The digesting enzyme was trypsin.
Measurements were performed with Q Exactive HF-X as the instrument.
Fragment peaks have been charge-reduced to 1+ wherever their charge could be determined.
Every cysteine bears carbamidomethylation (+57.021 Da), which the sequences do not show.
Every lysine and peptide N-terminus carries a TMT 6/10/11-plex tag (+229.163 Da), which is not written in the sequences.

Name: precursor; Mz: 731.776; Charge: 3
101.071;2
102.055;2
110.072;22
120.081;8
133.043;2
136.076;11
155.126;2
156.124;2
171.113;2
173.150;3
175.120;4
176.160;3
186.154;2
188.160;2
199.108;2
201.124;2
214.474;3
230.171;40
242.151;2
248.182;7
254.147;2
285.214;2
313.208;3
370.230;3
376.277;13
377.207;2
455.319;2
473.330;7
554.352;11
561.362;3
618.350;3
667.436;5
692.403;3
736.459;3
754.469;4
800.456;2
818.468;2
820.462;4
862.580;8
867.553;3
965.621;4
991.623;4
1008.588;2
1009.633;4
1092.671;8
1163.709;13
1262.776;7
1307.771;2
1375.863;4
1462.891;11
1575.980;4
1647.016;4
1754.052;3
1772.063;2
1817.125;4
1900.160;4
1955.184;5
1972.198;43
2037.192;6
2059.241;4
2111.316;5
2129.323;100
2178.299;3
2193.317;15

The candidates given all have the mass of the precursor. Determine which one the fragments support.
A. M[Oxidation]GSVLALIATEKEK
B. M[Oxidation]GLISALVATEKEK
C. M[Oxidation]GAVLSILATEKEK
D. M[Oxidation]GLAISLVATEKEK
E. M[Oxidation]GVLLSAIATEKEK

D, M[Oxidation]GLAISLVATEKEK. Matching b and y ions: 7 for A, 11 for B, 7 for C, 14 for D and 7 for E.

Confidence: 99%
Explained peaks: tag ion (230.171), prec (2193.317), y1 (376.277), y6 (1163.709), y9 (1462.891), b4-CH4SO (554.352), y3 (862.580), y5 (1092.671), y7 (1262.776), b5-CH4SO (667.436), y13 (1817.125), b6-CH4SO (754.469), y8 (1375.863), y11 (1647.016), y10 (1575.980), y4 (991.623), b7-CH4SO (867.553), b4 (618.350), b13-CH4SO (1754.052), b2-CH4SO (370.230), imm E (102.055), b6-H2O (800.456), b1 (377.207), b6 (818.468)